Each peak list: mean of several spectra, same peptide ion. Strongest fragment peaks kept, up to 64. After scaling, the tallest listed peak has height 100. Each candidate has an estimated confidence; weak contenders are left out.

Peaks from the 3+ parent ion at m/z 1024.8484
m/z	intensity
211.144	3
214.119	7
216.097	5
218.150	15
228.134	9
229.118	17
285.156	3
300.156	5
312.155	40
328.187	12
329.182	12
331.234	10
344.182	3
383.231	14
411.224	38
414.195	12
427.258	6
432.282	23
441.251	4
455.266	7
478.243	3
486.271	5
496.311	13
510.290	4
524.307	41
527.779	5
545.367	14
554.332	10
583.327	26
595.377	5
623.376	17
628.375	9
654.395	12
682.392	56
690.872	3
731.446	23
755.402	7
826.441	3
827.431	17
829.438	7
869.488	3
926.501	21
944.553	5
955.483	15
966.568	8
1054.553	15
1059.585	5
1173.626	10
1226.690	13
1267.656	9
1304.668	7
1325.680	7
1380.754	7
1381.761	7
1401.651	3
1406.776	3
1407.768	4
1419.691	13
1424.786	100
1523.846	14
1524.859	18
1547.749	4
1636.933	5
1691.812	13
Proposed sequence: DIANVKGEQVVN[+0.9840]IGSQDMNDNVWLTLAK (0.98)
Mods: deamidation on N12
Chemical formula: C132H214N36O46S
Calculated mass: 3071.5234 Da
Share of listed intensity explained: 30%
Bonds covered: 18 of 27
Organism: Escherichia coli
Stretches of unproven order: D1-I2, V5-E8, V11-I13, G14-S15, N21-V22, A27-K28
Interpreted peaks: {"y2": 218.15, "b2": 229.12, "ANV internal": 285.16, "b3": 300.16, "VN[+0.9840]I internal": 328.19, "y3": 331.23, "b4": 414.20, "VVN[+0.9840]I internal": 427.26, "y4": 432.28, "b9 2+": 478.24, "b10 2+": 527.78, "y5": 545.37, "y6": 731.45, "b8": 827.43, "y8": 944.55, "b9": 955.48, "b10": 1054.55, "y9": 1059.59, "y10": 1173.63, "y11": 1304.67, "y12": 1419.69, "y13": 1547.75, "y15": 1691.81}

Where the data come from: Sampled organism(s): Escherichia coli. Frag. method: HCD.